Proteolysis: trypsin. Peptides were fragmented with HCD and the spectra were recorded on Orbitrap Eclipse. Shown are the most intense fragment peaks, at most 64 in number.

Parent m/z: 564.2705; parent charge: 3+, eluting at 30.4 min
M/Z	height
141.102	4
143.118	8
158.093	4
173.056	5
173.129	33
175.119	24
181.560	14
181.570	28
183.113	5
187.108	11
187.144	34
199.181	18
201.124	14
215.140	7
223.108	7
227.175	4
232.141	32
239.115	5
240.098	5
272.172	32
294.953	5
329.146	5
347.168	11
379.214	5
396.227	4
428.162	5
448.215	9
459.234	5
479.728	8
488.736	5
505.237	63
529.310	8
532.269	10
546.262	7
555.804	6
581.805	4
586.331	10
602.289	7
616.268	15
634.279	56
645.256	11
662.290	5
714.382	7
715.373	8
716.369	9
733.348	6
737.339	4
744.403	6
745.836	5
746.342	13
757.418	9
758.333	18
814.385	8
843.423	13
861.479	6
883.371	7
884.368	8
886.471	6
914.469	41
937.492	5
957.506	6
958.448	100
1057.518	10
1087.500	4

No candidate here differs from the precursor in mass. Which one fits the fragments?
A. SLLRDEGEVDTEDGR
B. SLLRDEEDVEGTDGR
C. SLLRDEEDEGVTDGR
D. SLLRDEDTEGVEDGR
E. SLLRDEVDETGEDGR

B = SLLRDEEDVEGTDGR. b and y ions matched: 6 for A, 14 for B, 12 for C, 6 for D and 8 for E.

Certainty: very high, 99%
Fragment annotation:
  158.093 y1-NH3
  173.056 internal DG
  173.129 a2
  175.119 y1
  183.113 b2-H2O
  199.181 internal LL-CO
  201.124 b2
  227.175 internal LL
  232.141 y2
  347.168 y3
  448.215 y4
  479.728 b8 2+
  505.237 y5
  616.268 y6-H2O
  634.279 y6
  714.382 b6
  733.348 y7
  745.836 y13 2+
  843.423 b7
  958.448 b8
  1057.518 b9